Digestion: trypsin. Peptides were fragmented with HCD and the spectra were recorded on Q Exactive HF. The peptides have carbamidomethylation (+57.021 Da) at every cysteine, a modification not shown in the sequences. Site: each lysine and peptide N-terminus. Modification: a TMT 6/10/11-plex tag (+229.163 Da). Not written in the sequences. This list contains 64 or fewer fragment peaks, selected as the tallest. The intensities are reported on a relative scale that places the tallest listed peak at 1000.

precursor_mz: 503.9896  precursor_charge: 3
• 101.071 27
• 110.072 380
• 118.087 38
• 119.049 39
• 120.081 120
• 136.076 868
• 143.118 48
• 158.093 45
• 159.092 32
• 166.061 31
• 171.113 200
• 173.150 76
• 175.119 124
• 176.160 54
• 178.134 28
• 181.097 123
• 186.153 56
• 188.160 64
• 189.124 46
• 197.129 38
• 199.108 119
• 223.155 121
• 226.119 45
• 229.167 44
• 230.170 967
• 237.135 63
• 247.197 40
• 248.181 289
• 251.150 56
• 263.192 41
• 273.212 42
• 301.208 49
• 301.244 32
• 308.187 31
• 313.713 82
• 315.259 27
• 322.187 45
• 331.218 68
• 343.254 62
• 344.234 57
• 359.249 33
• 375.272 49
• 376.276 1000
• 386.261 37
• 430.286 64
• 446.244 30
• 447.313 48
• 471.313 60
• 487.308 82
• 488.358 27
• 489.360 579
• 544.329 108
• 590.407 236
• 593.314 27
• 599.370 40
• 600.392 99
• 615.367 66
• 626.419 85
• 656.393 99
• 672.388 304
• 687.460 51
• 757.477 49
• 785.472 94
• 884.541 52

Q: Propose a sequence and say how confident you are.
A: TVNAGIVHIK - 99%

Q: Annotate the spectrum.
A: 376.276 = y1 | 489.360 = y2 | 626.419 = y3 | 313.713 = y3++ | 331.218 = b1 | 430.286 = b2 | 544.329 = b3 | 615.367 = b4 | 672.388 = b5 | 785.472 = b6 | 884.541 = b7 | 359.249 = y1-NH3 | 757.477 = a6 | 110.072 = imm. H | 230.170 = cleaved tag

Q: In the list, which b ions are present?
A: b1, b2, b3, b4, b5, b6 and b7.

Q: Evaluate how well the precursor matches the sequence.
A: The calculated m/z equals 503.9888; accordingly, the error equals +1.7 ppm.

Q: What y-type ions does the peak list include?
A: y1, y2 and y3.

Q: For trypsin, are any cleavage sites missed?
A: No, none.